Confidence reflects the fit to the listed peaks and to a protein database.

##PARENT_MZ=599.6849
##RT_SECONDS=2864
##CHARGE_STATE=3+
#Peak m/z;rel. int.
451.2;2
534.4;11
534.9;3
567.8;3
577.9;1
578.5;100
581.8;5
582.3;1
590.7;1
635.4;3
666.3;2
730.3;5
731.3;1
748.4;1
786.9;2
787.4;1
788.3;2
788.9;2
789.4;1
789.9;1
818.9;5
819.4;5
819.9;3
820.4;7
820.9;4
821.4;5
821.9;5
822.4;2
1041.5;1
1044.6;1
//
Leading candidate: (tmtpro)-YM(ox)DK(tmtpro)PSK(tmtpro)
Match probability: 0.90
Formula: C62[13C]21H136N12[15N]6O22S | Calculated mass: 1796.0324 Da | Share of listed intensity explained: 13% | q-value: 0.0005
Matched peaks:
635.4,y3+
534.4,y4++
730.3,b3+
581.8,b4++
731.3,b3+ isotope

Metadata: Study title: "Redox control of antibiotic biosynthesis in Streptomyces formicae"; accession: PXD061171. Species of origin: Streptomyces formicae. The sample: material: whole-cell biomass; medium: SFM agar; time: 5 days growth. The digest was prepared with trypsin. MS/MS on Orbitrap Eclipse, fragmentation by CID. Fragments were measured at unit resolution, so match them within 0.5 m/z.